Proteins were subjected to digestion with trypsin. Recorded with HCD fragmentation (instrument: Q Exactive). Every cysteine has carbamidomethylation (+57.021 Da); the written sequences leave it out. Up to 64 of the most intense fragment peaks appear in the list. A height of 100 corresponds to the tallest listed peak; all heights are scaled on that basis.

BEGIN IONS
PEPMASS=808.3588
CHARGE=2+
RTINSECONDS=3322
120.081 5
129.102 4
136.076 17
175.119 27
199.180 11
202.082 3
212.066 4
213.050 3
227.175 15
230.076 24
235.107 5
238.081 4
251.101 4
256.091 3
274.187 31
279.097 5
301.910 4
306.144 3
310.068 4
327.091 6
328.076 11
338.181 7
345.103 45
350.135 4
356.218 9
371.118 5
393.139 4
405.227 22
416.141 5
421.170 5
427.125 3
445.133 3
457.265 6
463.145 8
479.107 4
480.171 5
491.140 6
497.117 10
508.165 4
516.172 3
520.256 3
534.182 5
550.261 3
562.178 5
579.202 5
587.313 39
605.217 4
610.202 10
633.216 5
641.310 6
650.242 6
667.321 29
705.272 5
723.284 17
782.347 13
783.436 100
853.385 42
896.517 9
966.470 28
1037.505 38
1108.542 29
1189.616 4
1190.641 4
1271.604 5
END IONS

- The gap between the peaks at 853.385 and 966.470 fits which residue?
  Observed 113.085, residue mass 113.084, matched to leucine or isoleucine (L/I).

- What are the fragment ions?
  * 175.119 = y(1)
* 274.187 = y(2)
* 405.227 = y(3)
* 520.256 = y(4)
* 667.321 = y(5)
* 782.347 = y(6)
* 853.385 = y(7)
* 966.470 = y(8)
* 1037.505 = y(9)
* 1108.542 = y(10)
* 1271.604 = y(11)
* 230.076 = b(2)
* 345.103 = b(3)
* 508.165 = b(4)
* 579.202 = b(5)
* 650.242 = b(6)
* 212.066 = b(2)-H2O
* 213.050 = b(2)-NH3
* 327.091 = b(3)-H2O
* 328.076 = b(3)-NH3
* 491.140 = b(4)-NH3
* 562.178 = b(5)-NH3
* 633.216 = b(6)-NH3
* 202.082 = a(2)
* 480.171 = a(4)
* 235.107 = int. YA
* 251.101 = int. DY-CO
* 279.097 = int. DY
* 306.144 = int. YAA
* 350.135 = int. DYA
* 393.139 = int. NDY
* 421.170 = int. DYAA
* 120.081 = imm(F)
* 136.076 = imm(Y)

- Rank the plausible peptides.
  #1 DNDYAAIADFDMVR - 98%

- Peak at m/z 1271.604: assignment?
  m/z 1271.604 corresponds to y(11), i.e. the last 11 residues (YAAIADFDMVR), charge 1+.

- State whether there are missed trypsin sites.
  No missed sites.

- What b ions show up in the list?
  b2, b3, b4, b5 and b6.